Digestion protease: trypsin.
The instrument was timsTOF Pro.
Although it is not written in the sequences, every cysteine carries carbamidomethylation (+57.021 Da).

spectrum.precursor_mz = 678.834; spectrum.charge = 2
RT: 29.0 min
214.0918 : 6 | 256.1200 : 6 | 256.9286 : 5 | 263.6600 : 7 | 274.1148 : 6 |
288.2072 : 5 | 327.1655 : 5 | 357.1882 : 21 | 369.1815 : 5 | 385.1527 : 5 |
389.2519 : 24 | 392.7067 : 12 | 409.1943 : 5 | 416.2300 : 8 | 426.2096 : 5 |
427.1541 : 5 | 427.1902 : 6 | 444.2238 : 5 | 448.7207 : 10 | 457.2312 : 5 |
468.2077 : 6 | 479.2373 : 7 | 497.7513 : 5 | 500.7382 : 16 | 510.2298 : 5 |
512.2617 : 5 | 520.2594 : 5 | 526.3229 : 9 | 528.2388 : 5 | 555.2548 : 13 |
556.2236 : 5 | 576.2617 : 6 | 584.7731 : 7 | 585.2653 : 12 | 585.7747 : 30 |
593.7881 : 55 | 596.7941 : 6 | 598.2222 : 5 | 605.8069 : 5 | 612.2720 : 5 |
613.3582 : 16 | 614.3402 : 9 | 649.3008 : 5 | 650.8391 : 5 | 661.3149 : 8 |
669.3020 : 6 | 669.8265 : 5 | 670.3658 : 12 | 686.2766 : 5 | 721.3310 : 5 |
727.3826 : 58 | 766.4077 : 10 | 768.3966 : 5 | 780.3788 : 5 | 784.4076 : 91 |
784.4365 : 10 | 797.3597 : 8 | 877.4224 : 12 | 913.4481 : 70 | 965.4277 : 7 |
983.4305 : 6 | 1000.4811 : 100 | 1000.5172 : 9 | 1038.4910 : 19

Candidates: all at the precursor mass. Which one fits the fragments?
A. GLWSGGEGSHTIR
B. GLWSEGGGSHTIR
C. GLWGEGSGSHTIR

B, which is GLWSEGGGSHTIR. Count the b and y ions that match: 10 for A, 13 for B and 7 for C.

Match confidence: near certain, 99%
Annotated peaks: 288.2072 = y(2), 327.1655 = y(6)-17^2, 357.1882 = b(3), 389.2519 = y(3), 392.7067 = y(8)^2, 416.2300 = a(4), 426.2096 = b(4)-18, 444.2238 = b(4), 448.7207 = y(9)-17^2, 457.2312 = y(9)^2, 500.7382 = y(10)^2, 555.2548 = b(5)-18, 584.7731 = y(11)-18^2, 585.2653 = y(11)-17^2, 593.7881 = y(11)^2, 612.2720 = b(6)-18, 669.3020 = b(7)-18, 669.8265 = prec-18^2, 670.3658 = y(6), 727.3826 = y(7), 766.4077 = y(8)-18, 784.4076 = y(8), 913.4481 = y(9), 1000.4811 = y(10)